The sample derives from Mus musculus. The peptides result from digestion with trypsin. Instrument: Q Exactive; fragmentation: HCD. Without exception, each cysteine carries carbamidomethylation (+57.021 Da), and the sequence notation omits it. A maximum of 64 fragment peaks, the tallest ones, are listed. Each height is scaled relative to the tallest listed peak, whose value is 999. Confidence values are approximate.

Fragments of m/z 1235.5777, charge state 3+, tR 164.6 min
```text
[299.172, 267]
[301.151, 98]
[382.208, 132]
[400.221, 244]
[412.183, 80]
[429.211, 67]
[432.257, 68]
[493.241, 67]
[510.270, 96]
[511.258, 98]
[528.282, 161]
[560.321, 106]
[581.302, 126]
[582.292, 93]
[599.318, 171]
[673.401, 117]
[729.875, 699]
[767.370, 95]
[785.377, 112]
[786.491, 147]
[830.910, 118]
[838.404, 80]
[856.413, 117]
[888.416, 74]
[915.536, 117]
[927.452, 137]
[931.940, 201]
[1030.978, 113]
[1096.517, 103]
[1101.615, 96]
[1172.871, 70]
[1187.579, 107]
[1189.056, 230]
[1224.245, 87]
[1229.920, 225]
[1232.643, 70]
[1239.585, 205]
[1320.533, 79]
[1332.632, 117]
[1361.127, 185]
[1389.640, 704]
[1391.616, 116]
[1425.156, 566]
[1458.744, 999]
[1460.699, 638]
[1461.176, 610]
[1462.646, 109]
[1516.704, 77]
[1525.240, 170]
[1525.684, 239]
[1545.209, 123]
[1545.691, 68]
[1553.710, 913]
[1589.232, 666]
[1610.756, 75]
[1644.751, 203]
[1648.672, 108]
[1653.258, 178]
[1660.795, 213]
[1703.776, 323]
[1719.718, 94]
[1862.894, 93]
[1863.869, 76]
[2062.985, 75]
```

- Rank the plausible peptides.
  VAQTQAGEAAGGWTGQESLSDSDPEMWELLQREK
Probability: 99%

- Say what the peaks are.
  432.257 y(3), 560.321 y(4), 673.401 y(5), 786.491 y(6), 915.536 y(7), 1101.615 y(8), 1232.643 y(9), 1458.744 y(11), 729.875 y(11)^2, 1660.795 y(13), 830.910 y(13)^2, 888.416 y(14)^2, 1862.894 y(15), 931.940 y(15)^2, 2062.985 y(17), 1096.517 y(18)^2, 1189.056 y(20)^2, 1239.585 y(21)^2, 1332.632 y(22)^2, 1361.127 y(23)^2, 1389.640 y(24)^2, 1425.156 y(25)^2, 1460.699 y(26)^2, 1553.710 y(28)^2, 1589.232 y(29)^2, 1653.258 y(30)^2, 1703.776 y(31)^2, 299.172 b(3), 400.221 b(4), 528.282 b(5), 599.318 b(6), 785.377 b(8), 856.413 b(9), 927.452 b(10), 1516.704 y(27)-NH3^2, 1545.209 y(28)-NH3^2, 1644.751 y(30)-NH3^2, 382.208 b(4)-H2O, 510.270 b(5)-H2O, 511.258 b(5)-NH3, 581.302 b(6)-H2O, 582.292 b(6)-NH3, 767.370 b(8)-H2O, 838.404 b(9)-H2O, 1229.920 p-NH3^3, 301.151 internal AQT, 429.211 internal AQTQ

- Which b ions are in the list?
  b3, b4, b5, b6, b8, b9 and b10.

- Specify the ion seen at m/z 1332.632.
  Ion: y(22)^2. m/z: 1332.632. Corresponds to the last 22 residues (WTGQESLSDSDPEMWELLQREK), charge 2+.

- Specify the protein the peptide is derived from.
  Serine hydroxymethyltransferase, mitochondrial (Shmt2, Q9CZN7), residues 31 to 64.

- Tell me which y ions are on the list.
  y3, y4, y5, y6, y7, y8, y9, y11, y13, y14, y15, y17, y18, y20, y21, y22, y23, y24, y25, y26, y28, y29, y30 and y31.